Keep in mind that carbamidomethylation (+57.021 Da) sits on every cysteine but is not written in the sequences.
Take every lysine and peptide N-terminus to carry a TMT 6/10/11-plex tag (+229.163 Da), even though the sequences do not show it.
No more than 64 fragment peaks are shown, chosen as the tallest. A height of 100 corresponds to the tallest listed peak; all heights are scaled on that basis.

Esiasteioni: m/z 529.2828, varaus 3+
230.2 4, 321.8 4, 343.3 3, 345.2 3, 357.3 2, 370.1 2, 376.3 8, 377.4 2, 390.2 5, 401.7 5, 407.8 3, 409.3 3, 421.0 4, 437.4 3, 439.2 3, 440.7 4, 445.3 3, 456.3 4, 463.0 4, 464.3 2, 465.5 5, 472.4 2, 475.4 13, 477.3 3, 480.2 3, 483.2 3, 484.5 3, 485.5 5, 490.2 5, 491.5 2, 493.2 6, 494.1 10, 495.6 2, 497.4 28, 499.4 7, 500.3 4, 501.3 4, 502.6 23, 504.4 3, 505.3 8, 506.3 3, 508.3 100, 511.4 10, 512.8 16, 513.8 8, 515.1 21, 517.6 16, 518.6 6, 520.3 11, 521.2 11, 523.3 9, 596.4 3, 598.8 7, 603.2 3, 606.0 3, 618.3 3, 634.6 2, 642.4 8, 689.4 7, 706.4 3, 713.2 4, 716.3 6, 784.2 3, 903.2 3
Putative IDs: {"M(ox)LQALAAHDAGSR": "99%"}
Modifications: oxidation on M1 | Elemental formula: C63[13C]4H113N20[15N]O21S | Monoisotopic mass: 1584.8245 Da | Error: +1.3 ppm | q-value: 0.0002 | Protein match: Cullin-9 (CUL9, Q8IWT3) | Species: Homo sapiens | Neutral mass: 1584.827 Da
Peak labels:
230.2 4 ?, 321.8 4 ?, 343.3 3 ?, 345.2 3 ?, 357.3 2 ?, 370.1 2 ?, 376.3 8 ?, 377.4 2 ?, 390.2 5 y(4)+, 401.7 5 ?, 407.8 3 ?, 409.3 3 ?, 421.0 4 ?, 437.4 3 ?, 439.2 3 ?, 440.7 4 ?, 445.3 3 ?, 456.3 4 ?, 463.0 4 ?, 464.3 2 ?, 465.5 5 ?, 472.4 2 ?, 475.4 13 ?, 477.3 3 ?, 480.2 3 ?, 483.2 3 ?, 484.5 3 ?, 485.5 5 ?, 490.2 5 b(2)+, 491.5 2 ?, 493.2 6 ?, 494.1 10 ?, 495.6 2 ?, 497.4 28 ?, 499.4 7 ?, 500.3 4 ?, 501.3 4 ?, 502.6 23 ?, 504.4 3 ?, 505.3 8 y(5)+, 506.3 3 y(5)+ M+1, 508.3 100 ?, 511.4 10 ?, 512.8 16 ?, 513.8 8 ?, 515.1 21 ?, 517.6 16 ?, 518.6 6 ?, 520.3 11 ?, 521.2 11 ?, 523.3 9 ?, 596.4 3 ?, 598.8 7 ?, 603.2 3 ?, 606.0 3 ?, 618.3 3 b(3)+, 634.6 2 ?, 642.4 8 y(6)+, 689.4 7 b(4)+, 706.4 3 ?, 713.2 4 ?, 716.3 6 ?, 784.2 3 ?, 903.2 3 ?

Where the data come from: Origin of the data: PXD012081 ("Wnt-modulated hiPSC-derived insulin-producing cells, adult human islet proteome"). Sample origin: Homo sapiens. Experimental condition: run type: fraction series; material: hiPSC-derived pancreatic endocrine cells and adult pancreatic islets (mixed in TMT pool); extract: basic pH reversed-phase peptide fraction. The protein sample was treated with trypsin for digestion. Fragment spectra were generated by CID and measured on Orbitrap Fusion. Fragment masses are of low resolution, good to about 0.5 m/z.